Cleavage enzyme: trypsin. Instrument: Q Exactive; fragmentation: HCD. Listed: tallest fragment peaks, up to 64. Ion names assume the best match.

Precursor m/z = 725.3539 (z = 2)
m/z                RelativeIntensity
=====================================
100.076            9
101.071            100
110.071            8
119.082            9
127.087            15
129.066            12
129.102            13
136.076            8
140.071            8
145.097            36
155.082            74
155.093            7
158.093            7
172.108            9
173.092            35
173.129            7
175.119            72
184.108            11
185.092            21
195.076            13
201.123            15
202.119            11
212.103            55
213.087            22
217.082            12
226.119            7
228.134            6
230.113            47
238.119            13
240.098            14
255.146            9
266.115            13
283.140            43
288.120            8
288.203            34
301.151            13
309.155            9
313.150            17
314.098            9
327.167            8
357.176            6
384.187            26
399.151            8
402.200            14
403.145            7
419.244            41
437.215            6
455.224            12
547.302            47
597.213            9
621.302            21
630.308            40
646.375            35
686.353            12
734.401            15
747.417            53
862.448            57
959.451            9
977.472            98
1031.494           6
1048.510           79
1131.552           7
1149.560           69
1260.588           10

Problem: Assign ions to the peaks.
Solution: 175.119 = y1 +R, 288.203 = y2 +I, 419.244 = y3 +M, 547.302 = y4 +Q, 646.375 = y5 +V, 747.417 = y6 +T, 862.448 = y7 +D, 977.472 = y8 +D, 1048.510 = y9 +A, 1149.560 = y10 +T, 173.092 = b2 +AT, 301.151 = b3 +Q, 402.200 = b4 +T, 158.093 = y1-NH3, 1131.552 = y10-H2O, 1260.588 = y11-NH3, 630.308 = y11-H2O(2+), 155.082 = b2-H2O, 283.140 = b3-H2O, 384.187 = b4-H2O, 455.224 = b5-H2O, 145.097 = a2, 173.129 = int(TV-CO), 201.123 = int(TV), 202.119 = int(TQ-CO), 212.103 = int(TQ-H2O), 217.082 = int(DT), 228.134 = int(VQ), 230.113 = int(TQ), 288.120 = int(TAD), 403.145 = int(TADD), 101.071 = Q immonium

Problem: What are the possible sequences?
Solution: ATQTADDTVQMIR
How sure: almost certain

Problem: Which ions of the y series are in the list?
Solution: y1, y2, y3, y4, y5, y6, y7, y8, y9 and y10.

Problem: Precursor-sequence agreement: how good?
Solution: The computed m/z is 725.3537; the error is therefore +0.2 ppm.